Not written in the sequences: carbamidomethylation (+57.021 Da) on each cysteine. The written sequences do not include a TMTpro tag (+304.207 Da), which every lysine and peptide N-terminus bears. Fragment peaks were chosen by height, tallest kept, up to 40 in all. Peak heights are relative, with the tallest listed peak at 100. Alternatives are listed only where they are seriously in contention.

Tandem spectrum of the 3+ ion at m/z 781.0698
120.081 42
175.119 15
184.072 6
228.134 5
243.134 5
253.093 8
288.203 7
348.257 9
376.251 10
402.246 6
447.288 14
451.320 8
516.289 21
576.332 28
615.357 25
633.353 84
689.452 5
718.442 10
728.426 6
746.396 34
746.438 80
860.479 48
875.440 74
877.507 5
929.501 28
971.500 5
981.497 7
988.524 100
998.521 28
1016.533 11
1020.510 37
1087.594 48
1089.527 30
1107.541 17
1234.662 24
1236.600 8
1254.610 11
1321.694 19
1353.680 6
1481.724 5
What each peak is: 120.081: immonium F, 175.119: y1, 228.134: int LN, 243.134: int LE, 288.203: y2, 348.257: a1, 376.251: b1, 402.246: y3, 447.288: b2, 516.289: y4, 576.332: b3, 615.357: y5, 633.353: b4, 718.442: a5, 728.426: b5-H2O, 746.396: y6, 746.438: b5, 860.479: b6, 875.440: y7, 971.500: y8-NH3, 988.524: y8, 1020.510: b7, 1087.594: y9, 1089.527: b8-H2O, 1107.541: b8, 1234.662: y10, 1236.600: b9-H2O, 1254.610: b9, 1321.694: y11, 1353.680: b10, 1481.724: y12
Candidates:
  AAEGLNCSFVLEMVNNIR, almost certain, 99%
Modified residues: only the fixed ones | Theoretical neutral mass: 2340.1891 Da | Mass error: -0.6 ppm | Share of listed intensity explained: 89% | Cleavages seen: 17 of 17 | Precursor neutral mass: 2340.188 Da | Order not fixed by the main ion series: none

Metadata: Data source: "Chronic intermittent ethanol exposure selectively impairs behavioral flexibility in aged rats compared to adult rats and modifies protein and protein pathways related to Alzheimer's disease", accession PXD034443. Species sampled: Rattus norvegicus. Sample details: material: hippocampus; time: aged (70 weeks old at start); tmt mix: ethanol gavage and water gavage rats; fraction: 8. The peptides result from digestion with trypsin. Instrument for these spectra: Q Exactive HF.